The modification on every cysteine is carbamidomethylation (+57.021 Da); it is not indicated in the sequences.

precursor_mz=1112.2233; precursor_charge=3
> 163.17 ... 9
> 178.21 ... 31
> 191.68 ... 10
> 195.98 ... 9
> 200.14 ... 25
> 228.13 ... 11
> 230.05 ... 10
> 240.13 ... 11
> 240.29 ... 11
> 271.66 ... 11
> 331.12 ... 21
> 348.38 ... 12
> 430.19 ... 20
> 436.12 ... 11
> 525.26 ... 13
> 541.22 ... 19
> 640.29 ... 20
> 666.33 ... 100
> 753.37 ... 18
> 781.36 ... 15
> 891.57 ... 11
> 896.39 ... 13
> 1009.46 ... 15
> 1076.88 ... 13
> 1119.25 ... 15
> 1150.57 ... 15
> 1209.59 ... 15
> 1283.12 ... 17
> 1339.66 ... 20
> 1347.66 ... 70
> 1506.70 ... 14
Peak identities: y5 666.33 | y6 781.36 | y7 896.39 | y8 1009.46 | y12 1347.66 | y14^2 753.37 | y23^2 1209.59 | y24^2 1283.12 | y25^2 1339.66 | b2 228.13 | b4 430.19 | y22-NH3^2 1150.57 | b5-NH3 541.22 | b6-NH3 640.29 | a2 200.14 | int. PAA 240.13 | int. SDQ 331.12
First choice: QVSDQVLFTDGGVILEQGTPAAVIDDPQHER (90%)
Modifications: none | Intensity explained: 70% | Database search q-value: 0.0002 | Protein: ABC transporter, ATP-binding protein (MSMEG_6309, A0R5T8) | Species: Mycolicibacterium smegmatis | Measured neutral mass: 3333.648 Da | Order taken from the database: Q1-V2, S3-D4, Q5-V6, T9-Q17, G18-T19, P20-V23, P27-R31

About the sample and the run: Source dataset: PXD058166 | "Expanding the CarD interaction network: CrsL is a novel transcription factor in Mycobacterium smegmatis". The sample analysed here came from Mycolicibacterium smegmatis. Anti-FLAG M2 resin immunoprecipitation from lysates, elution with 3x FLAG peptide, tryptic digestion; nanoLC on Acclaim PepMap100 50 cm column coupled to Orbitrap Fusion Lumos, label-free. Conditions of this sample: material: cells; genotype: wild type (untagged); time: stationary phase (24 h); medium: Middlebrook 7H9 with 0.2% glycerol and 0.05% Tween 80; extract: anti-FLAG immunoprecipitation eluate. enzyme=trypsin. Acquisition: HCD on Orbitrap Fusion Lumos.